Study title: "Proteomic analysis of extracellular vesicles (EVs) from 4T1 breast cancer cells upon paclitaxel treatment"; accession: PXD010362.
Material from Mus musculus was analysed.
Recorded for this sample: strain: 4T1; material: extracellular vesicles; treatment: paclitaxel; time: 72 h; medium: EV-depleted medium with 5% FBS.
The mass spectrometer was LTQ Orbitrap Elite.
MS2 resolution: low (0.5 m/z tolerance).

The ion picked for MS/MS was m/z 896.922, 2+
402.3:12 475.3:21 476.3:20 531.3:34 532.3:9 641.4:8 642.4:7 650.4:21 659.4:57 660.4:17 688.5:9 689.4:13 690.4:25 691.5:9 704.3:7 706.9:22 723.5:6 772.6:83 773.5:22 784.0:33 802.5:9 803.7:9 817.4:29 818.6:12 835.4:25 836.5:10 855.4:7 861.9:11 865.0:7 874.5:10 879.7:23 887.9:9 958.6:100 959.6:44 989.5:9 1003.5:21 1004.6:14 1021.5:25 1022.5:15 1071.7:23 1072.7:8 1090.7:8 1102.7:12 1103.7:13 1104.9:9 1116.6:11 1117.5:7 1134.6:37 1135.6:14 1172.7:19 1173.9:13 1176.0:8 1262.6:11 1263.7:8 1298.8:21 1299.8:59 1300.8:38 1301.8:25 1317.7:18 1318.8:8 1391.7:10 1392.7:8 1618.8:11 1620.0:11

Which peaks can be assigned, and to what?
402.3: y(3) +NIR; 531.3: y(4) +E; 659.4: y(5) +Q; 772.6: y(6) +L; 958.6: y(7) +W; 1071.7: y(8) +L; 1172.7: y(9) +T; 835.4: b(7); 1021.5: b(8) +W; 1134.6: b(9) +L; 1262.6: b(10) +Q; 1391.7: b(11) +E; 1618.8: b(13) +NI; 641.4: y(5)-H2O; 704.3: b(6)-H2O; 817.4: b(7)-H2O; 1003.5: b(8)-H2O; 1116.6: b(9)-H2O; 887.9: parent-H2O++; 532.3: y(4) 13C; 660.4: y(5) 13C; 773.5: y(6) 13C; 818.6: b(7)-H2O 13C; 836.5: b(7) 13C; 959.6: y(7) 13C; 1004.6: b(8)-H2O 13C; 1022.5: b(8) 13C; 1072.7: y(8) 13C; 1117.5: b(9)-H2O 13C; 1135.6: b(9) 13C; 1173.9: y(9) 13C; 1263.7: b(10) 13C; 1392.7: b(11) 13C

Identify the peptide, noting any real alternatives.
  AC(+57.02)MEETLWLQENIR 99%

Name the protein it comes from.
Integrin alpha-6 (Itga6, Q61739), residues 561 to 574.